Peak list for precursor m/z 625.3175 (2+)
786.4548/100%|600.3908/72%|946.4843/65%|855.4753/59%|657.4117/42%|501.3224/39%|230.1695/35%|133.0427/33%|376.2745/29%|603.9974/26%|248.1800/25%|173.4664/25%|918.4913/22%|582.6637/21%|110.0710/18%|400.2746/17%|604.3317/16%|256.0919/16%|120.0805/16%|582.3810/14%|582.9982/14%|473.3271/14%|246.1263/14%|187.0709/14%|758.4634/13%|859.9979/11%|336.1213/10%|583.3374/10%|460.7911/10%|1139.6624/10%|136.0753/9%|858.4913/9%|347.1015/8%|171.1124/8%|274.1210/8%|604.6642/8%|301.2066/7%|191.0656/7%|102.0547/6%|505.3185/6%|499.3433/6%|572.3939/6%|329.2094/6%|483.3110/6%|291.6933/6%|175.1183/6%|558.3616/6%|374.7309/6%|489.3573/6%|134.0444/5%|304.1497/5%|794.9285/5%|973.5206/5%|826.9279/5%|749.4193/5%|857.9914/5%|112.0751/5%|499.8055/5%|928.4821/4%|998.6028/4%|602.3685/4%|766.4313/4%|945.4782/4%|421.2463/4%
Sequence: (tmt)-AVTVGEC(cam)LGD
Match confidence: 0.99
Elemental formula: C49[13C]4H89N12[15N]O19S
Monoisotopic mass: 1248.6223 Da
Explained intensity: 52%
Bond coverage: 9 of 9
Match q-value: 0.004
Protein match: Deacetylase-like protein (CTHT_0024250, G0S5B8)
Taxon: Chaetomium thermophilum
Observed mass: 1248.620 Da
Cleavage: one end was not made by the enzyme
Order not fixed by the main ion series: none
Peak assignments: 102.0547 = imm E; 133.0427 = imm C(cam); 134.0444 = y1+; 191.0656 = y2+; 230.1695 = tag ion; 301.2066 = b1+; 304.1497 = y3+; 347.1015 = internal GEC(cam); 400.2746 = b2+; 473.3271 = a3+; 483.3110 = b3-H2O+; 501.3224 = b3+; 572.3939 = a4+; 582.3810 = b4-H2O+; 600.3908 = b4+; 657.4117 = b5+; 758.4634 = a6+; 786.4548 = b6+; 918.4913 = a7+; 928.4821 = b7-H2O+; 946.4843 = b7+

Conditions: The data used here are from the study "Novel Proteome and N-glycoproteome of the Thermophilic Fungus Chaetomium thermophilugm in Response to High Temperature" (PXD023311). Sample organism: Thermochaetoides thermophila. Recorded for this sample: strain: CGMCC 3.17990; material: mycelium; medium: CCM medium; time: 3 days growth; temperature: 30, 50 and 55 °C mixed in one TMT set; fraction: 3. The protease used was trypsin. Instrument: Q Exactive Plus, HCD.